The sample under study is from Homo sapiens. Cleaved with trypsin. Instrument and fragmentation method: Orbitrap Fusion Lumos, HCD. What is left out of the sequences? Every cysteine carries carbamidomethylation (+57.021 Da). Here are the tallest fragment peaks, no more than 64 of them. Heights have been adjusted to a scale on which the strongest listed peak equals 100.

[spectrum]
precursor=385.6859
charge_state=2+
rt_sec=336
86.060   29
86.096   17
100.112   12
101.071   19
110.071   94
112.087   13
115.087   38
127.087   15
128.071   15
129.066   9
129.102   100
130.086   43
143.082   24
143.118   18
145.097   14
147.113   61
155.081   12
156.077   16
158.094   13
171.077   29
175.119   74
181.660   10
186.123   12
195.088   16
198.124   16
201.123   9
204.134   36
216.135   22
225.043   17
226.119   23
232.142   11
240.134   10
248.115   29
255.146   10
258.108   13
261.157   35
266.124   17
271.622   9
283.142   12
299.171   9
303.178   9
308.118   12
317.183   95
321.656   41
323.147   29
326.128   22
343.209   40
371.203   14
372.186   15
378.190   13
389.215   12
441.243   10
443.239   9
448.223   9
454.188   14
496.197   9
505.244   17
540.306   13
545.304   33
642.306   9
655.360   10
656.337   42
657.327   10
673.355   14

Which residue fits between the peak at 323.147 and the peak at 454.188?
The step is 131.041; methionine (M) has residue mass 131.040 and matches it.

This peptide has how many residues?
8 residues long.

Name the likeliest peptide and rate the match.
* GAHGMP[Oxidation]GK	high

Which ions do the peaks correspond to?
101.071	a2+
110.071	imm(H)
129.066	b2+
129.102	y1-H2O+
130.086	y1-NH3+
147.113	y1+
186.123	y2-H2O+
204.134	y2+
248.115	b3-H2O+
266.124	b3+
299.171	y3-H2O+
317.183	y3+
321.656	y6++
323.147	b4+
326.128	internal-HGM
448.223	y4+
454.188	b5+
505.244	y5+
642.306	y6+

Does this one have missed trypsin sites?
Zero.